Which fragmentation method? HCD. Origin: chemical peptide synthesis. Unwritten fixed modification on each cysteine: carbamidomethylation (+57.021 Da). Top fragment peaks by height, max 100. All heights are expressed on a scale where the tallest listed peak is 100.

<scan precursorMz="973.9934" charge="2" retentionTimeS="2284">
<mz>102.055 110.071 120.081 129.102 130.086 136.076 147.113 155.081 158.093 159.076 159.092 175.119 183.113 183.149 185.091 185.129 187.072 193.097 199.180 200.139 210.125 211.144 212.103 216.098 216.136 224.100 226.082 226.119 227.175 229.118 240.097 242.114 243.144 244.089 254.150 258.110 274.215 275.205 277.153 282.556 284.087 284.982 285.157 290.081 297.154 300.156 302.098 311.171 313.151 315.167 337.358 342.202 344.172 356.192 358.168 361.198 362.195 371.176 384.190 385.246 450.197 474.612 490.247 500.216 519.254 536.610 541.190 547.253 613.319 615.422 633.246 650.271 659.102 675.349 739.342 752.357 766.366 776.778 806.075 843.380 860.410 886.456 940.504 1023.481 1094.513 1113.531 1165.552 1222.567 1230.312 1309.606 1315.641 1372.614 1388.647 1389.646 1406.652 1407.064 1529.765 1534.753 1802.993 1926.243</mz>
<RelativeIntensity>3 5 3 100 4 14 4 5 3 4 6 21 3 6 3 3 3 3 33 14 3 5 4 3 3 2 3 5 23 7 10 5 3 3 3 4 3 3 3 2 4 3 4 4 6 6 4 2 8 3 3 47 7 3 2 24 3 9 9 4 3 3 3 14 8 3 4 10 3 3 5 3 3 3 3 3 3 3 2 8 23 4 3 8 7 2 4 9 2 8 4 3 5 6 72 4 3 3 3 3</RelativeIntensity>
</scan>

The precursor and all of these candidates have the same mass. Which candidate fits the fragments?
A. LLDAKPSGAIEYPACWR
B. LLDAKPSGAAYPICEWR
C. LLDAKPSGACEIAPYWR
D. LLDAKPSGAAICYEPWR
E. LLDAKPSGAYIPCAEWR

Option B: LLDAKPSGAAYPICEWR.

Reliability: very strong
Marked peaks:
- 175.12: y1 +R
- 361.20: y2 +W
- 490.25: y3 +E
- 650.27: y4 +C
- 860.41: y6 +PI
- 1023.48: y7 +Y
- 1094.51: y8 +A
- 1165.55: y9 +A
- 1222.57: y10 +G
- 1309.61: y11 +S
- 1406.65: y12 +P
- 1534.75: y13 +K
- 227.18: b2 +LL
- 342.20: b3 +D
- 158.09: y1-NH3
- 344.17: y2-NH3
- 633.25: y4-NH3
- 843.38: y6-NH3
- 1388.65: y12-H2O
- 199.18: a2
- 159.08: internal-DA-CO
- 183.15: internal-PI-CO
- 185.09: internal-PS
- 187.07: internal-DA
- 200.14: internal-AK
- 211.14: internal-PI
- 216.10: internal-SGA
- 229.12: internal-LD
- 242.11: internal-PSG
- 290.08: internal-CE
- 300.16: internal-LDA
- 313.15: internal-PSGA
- 315.17: internal-DAK
- 371.18: internal-PIC
- 384.19: internal-PSGAA
- 500.22: internal-PICE
- 547.25: internal-PSGAAY
- 102.06: imm(E)
- 136.08: imm(Y)
- 159.09: imm(W)
- 1389.65: y12-H2O 13C